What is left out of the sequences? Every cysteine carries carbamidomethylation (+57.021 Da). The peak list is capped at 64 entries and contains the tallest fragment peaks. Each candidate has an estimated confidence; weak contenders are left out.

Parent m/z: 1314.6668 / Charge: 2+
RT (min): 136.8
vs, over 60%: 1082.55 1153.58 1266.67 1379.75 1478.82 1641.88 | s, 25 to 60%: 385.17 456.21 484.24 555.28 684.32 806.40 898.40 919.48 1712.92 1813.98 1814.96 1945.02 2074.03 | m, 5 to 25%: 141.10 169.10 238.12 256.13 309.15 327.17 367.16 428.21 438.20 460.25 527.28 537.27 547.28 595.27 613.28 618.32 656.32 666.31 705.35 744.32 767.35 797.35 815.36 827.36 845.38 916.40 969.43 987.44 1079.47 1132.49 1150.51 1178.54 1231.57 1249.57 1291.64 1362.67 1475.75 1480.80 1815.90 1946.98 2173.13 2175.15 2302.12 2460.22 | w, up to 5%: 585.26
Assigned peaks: 141.10 = a2+, 169.10 = b2+, 238.12 = b3-H2O+, 256.13 = b3+, 309.15 = b4-H2O+, 327.17 = b4+, 385.17 = internal PSAE, 428.21 = a5+, 438.20 = b5-H2O+, 456.21 = b5+, 460.25 = y4+, 484.24 = internal PSAEV, 527.28 = a6+, 537.27 = b6-H2O+, 547.28 = y5+, 555.28 = b6+, 613.28 = internal PSAEVE, 618.32 = y6+, 656.32 = a7+, 666.31 = b7-H2O+, 684.32 = b7+, 705.35 = y7+, 797.35 = b8-H2O+, 806.40 = y8+, 815.36 = b8+, 898.40 = b9-H2O+, 916.40 = b9+, 919.48 = y9+, 969.43 = b10-H2O+, 987.44 = b10+, 1082.55 = y10+, 1132.49 = b11-H2O+, 1150.51 = b11+, 1153.58 = y11+, 1231.57 = b12-H2O+, 1249.57 = b12+, 1266.67 = y12+, 1362.67 = b13+, 1379.75 = y13+, 1475.75 = b14+, 1478.82 = y14+, 1641.88 = y15+, 1712.92 = y16+, 1813.98 = y17+, 1945.02 = y18+, 2173.13 = y20+, 2460.22 = y23+
Proposed sequence: APSAEVEMTAYVLLAYLTSASSRPT (99%)
Monoisotopic mass: 2627.3153 Da | Error: +1.4 ppm | Bond coverage: 20 of 24 | Specificity: one end was not made by the enzyme | Residues whose order the peaks leave open: A1-P2, S22-T25

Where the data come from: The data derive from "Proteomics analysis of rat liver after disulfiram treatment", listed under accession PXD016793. The sample material stems from Rattus norvegicus. Sample details: strain: Sprague-Dawley; material: liver; treatment: disulfiram; dose: 100 mg/kg body weight; medium: standard diet; time: 12 weeks. Digest: trypsin. The spectra come from Q Exactive, and fragmentation was by HCD.